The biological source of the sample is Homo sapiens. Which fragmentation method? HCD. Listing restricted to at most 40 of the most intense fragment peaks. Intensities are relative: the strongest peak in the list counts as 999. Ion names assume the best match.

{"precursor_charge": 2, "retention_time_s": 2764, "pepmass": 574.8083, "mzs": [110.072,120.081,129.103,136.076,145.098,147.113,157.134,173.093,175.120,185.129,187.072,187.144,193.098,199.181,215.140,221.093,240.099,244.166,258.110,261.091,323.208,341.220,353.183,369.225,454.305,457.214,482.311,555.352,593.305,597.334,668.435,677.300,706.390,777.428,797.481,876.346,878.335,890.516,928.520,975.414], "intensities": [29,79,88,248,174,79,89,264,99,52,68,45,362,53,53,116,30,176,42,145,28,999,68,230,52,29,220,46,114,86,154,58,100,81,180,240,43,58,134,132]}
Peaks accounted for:
  129.103 y1-H2O+
  136.076 immonium Y
  147.113 y1+
  187.144 internal LT-CO
  193.098 a2+
  215.140 internal LT
  221.093 b2+
  244.166 y2+
  261.091 internal ME
  323.208 y3-H2O+
  341.220 y3+
  454.305 y4+
  555.352 y5+
  668.435 y6+
  677.300 b6-H2O+
  797.481 y7+
  928.520 y8+
Candidates:
* GYMELTIPPK	near certain
Molecular formula: C53H85N11O15S | Calculated mass: 1147.5947 Da | Intensity explained: 55% | Bond coverage: 8 of 9